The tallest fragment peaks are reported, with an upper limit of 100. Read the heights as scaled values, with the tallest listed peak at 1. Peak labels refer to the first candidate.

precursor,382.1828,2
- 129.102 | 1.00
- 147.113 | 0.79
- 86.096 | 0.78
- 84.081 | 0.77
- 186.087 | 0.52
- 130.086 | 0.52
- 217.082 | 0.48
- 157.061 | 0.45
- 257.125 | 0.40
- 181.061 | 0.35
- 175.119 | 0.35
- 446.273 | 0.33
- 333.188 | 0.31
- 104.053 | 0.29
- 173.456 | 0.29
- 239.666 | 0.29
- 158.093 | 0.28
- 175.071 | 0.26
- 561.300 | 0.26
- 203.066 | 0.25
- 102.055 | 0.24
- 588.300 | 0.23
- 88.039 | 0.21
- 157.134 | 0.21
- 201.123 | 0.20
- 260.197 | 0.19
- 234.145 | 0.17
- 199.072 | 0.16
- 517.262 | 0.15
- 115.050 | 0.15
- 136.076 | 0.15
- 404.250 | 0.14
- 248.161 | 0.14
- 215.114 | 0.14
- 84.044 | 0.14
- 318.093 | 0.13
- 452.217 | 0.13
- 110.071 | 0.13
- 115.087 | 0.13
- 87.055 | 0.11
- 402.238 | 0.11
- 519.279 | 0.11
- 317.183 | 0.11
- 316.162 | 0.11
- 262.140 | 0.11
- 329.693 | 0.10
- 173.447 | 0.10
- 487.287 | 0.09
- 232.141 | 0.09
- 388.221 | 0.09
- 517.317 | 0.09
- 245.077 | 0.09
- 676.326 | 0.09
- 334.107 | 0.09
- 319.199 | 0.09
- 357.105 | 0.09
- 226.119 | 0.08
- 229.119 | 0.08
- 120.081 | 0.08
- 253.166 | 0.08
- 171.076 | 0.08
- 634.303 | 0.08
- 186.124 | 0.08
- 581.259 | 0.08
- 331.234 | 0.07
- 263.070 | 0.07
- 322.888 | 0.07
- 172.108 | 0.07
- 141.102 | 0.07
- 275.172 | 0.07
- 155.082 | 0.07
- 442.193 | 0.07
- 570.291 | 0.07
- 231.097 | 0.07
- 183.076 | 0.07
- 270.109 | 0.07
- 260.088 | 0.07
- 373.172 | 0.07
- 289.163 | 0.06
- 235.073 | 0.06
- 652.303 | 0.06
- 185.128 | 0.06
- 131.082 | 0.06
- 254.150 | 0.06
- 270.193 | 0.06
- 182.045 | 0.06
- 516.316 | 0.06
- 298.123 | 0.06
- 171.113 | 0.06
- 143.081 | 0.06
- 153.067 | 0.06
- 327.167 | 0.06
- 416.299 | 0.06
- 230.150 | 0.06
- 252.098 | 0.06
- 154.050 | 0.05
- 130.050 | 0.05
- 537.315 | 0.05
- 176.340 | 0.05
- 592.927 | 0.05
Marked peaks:
m/z 175.119: y1
m/z 232.141: y2
m/z 333.188: y3
m/z 446.273: y4
m/z 561.300: y5
m/z 676.326: y6
m/z 203.066: b2
m/z 318.093: b3
m/z 158.093: y1-17
m/z 215.114: y2-17
m/z 316.162: y3-17
m/z 175.071: a2
m/z 86.096: immonium L/I
m/z 88.039: immonium D
Call: SDDITGR
Certainty: 0.99
Mods: none | Elemental formula: C29H50N10O14 | Theoretical neutral mass: 762.3508 Da | Error: +0.3 ppm | Share of listed intensity explained: 22% | Bonds covered: 6 of 6 | Species: Fusobacterium nucleatum | Precursor neutral mass: 762.351 Da

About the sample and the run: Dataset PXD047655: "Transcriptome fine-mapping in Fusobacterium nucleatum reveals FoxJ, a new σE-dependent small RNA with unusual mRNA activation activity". The material is from Fusobacterium nucleatum subsp. nucleatum ATCC 23726. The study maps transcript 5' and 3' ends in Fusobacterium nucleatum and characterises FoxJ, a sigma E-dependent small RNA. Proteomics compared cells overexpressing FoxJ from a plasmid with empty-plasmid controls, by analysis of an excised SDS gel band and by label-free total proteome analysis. The sample: strain: ATCC 23726; material: cells; genome: NZ_CP028109.1. Protease for the digest: trypsin. Note that the data were acquired on Orbitrap Fusion with HCD fragmentation.